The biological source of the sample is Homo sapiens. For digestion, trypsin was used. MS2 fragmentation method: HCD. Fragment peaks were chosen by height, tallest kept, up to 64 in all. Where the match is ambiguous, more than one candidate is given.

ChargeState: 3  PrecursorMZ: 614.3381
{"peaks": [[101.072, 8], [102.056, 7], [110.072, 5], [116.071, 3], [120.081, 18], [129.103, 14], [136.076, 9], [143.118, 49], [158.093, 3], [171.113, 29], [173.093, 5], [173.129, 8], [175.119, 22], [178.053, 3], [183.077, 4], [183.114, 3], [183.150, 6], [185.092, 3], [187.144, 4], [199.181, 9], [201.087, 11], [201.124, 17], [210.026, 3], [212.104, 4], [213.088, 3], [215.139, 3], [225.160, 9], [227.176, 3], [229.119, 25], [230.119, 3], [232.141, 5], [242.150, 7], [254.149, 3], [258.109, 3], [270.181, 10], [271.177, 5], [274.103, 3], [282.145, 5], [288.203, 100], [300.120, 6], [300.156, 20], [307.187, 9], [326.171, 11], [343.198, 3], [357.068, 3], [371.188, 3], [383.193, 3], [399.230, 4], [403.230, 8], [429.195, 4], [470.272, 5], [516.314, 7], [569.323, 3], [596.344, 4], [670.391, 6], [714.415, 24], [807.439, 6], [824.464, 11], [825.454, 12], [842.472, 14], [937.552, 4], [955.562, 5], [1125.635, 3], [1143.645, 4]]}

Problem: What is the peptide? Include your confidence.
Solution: GLVEAVESTLQTPLDIR - 99%

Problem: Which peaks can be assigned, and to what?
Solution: [(175.119, "y1"), (288.203, "y2"), (403.230, "y3"), (516.314, "y4"), (307.187, "y5++"), (714.415, "y6"), (842.472, "y7"), (955.562, "y8"), (1143.645, "y10"), (171.113, "b2"), (270.181, "b3"), (569.323, "b6"), (158.093, "y1-NH3"), (271.177, "y2-NH3"), (596.344, "y5-NH3"), (824.464, "y7-H2O"), (825.454, "y7-NH3"), (937.552, "y8-H2O"), (1125.635, "y10-H2O"), (143.118, "a2"), (173.093, "int. EA-CO"), (183.077, "int. EA-H2O"), (187.144, "int. TL-CO"), (201.087, "int. EA"), (201.124, "int. VE-CO"), (215.139, "int. TL"), (229.119, "int. VE"), (242.150, "int. LQ"), (282.145, "int. VEA-H2O"), (300.156, "int. VEA"), (326.171, "int. PLD"), (343.198, "int. TLQ"), (429.195, "int. EAVE"), (101.072, "imm. Q"), (102.056, "imm. E")]

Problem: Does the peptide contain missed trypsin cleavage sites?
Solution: No.

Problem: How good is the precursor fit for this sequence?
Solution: Expected m/z 614.3387; deviation -0.9 ppm.